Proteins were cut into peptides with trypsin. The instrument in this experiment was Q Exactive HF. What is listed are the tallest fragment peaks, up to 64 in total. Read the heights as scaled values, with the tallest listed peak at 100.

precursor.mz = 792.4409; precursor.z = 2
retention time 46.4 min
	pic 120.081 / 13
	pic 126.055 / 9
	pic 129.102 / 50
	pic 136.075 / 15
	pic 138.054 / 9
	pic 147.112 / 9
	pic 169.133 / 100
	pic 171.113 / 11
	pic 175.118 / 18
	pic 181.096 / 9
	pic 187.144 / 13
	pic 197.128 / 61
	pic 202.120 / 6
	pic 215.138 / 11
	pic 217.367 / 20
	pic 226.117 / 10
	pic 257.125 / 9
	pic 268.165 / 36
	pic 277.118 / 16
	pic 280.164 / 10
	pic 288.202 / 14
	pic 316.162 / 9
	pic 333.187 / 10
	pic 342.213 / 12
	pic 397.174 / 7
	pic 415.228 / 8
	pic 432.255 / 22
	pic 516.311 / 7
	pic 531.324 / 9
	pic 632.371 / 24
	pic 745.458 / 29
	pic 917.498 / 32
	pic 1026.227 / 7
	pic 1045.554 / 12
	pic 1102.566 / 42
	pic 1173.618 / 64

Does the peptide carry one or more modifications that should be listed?
No reportable modification.

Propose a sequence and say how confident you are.
LTPVAGQGDITVVASR, very high, 99%

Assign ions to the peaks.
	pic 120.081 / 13 [?]
	pic 126.055 / 9 [?]
	pic 129.102 / 50 [?]
	pic 136.075 / 15 [?]
	pic 138.054 / 9 [?]
	pic 147.112 / 9 [?]
	pic 169.133 / 100 [?]
	pic 171.113 / 11 [internal VA]
	pic 175.118 / 18 [y1]
	pic 181.096 / 9 [?]
	pic 187.144 / 13 [a2]
	pic 197.128 / 61 [b2-H2O]
	pic 202.120 / 6 [?]
	pic 215.138 / 11 [b2]
	pic 217.367 / 20 [?]
	pic 226.117 / 10 [?]
	pic 257.125 / 9 [internal AGQ]
	pic 268.165 / 36 [internal PVA]
	pic 277.118 / 16 [?]
	pic 280.164 / 10 [?]
	pic 288.202 / 14 [?]
	pic 316.162 / 9 [y3-NH3]
	pic 333.187 / 10 [y3]
	pic 342.213 / 12 [?]
	pic 397.174 / 7 [?]
	pic 415.228 / 8 [y4-NH3]
	pic 432.255 / 22 [y4]
	pic 516.311 / 7 [?]
	pic 531.324 / 9 [y5]
	pic 632.371 / 24 [y6]
	pic 745.458 / 29 [y7]
	pic 917.498 / 32 [y9]
	pic 1026.227 / 7 [?]
	pic 1045.554 / 12 [y10]
	pic 1102.566 / 42 [?]
	pic 1173.618 / 64 [y12]

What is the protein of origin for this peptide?
Bud site selection protein RAX2 (CNMCM8927_004916, A0AAN6BSY3, Aspergillus lentulus), residues 524 to 539 (not unique: other genes encoding it, 3).